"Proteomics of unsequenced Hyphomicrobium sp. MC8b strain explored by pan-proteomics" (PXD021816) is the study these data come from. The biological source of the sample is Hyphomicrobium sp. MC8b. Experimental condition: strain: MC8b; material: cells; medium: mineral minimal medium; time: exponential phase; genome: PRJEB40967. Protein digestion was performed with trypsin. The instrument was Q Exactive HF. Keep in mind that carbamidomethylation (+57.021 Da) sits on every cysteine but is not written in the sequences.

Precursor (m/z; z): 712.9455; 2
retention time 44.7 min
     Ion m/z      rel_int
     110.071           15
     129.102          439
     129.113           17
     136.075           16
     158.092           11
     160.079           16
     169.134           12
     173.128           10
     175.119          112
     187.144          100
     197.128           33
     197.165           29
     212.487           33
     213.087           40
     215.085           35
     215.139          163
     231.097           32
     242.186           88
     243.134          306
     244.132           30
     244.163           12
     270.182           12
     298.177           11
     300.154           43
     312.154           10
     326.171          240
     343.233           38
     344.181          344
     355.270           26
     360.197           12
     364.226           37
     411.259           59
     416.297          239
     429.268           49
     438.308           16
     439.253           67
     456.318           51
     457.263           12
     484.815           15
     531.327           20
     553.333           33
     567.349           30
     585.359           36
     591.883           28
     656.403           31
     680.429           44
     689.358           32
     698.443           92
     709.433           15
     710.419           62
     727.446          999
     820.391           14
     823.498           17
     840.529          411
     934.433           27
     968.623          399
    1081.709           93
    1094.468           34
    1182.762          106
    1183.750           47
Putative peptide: IETIKIPVDKIR
Assignment confidence: 99%
Mods: none
Molecular formula: C65H117N17O18
Mass error: +0.1 ppm
Matched intensity: 81%
Cleavages seen: 9 of 11
Observed mass: 1423.876 Da
Order not fixed by the main ion series: P7-V8, K10-I11
Labelled peaks: immonium R (129.11); y(1)-NH3 (158.09); int(PV-CO) (169.13); y(1) (175.12); int(PV) (197.13); int(ET-H2O) (213.09); a(2) (215.14); int(ET) (231.10); int(IK) (242.19); b(2) (243.13); int(PVD) (312.15); b(3)-H2O (326.17); int(TIK) (343.23); b(3) (344.18); int(IKI) (355.27); y(6)++ (364.23); y(3) (416.30); a(4) (429.27); int(KIPV) (438.31); b(4)-H2O (439.25); int(TIKI) (456.32); b(4) (457.26); y(8)++ (484.82); y(4) (531.33); int(PVDKI) (553.33); b(5)-H2O (567.35); b(5) (585.36); y(10)++ (591.88); y(11)++ (656.40); b(6)-H2O (680.43); b(6) (698.44); y(6)-H2O (709.43); y(6)-NH3 (710.42); y(6) (727.45); y(7)-NH3 (823.50); y(7) (840.53); y(8) (968.62); y(9) (1081.71); y(10) (1182.76)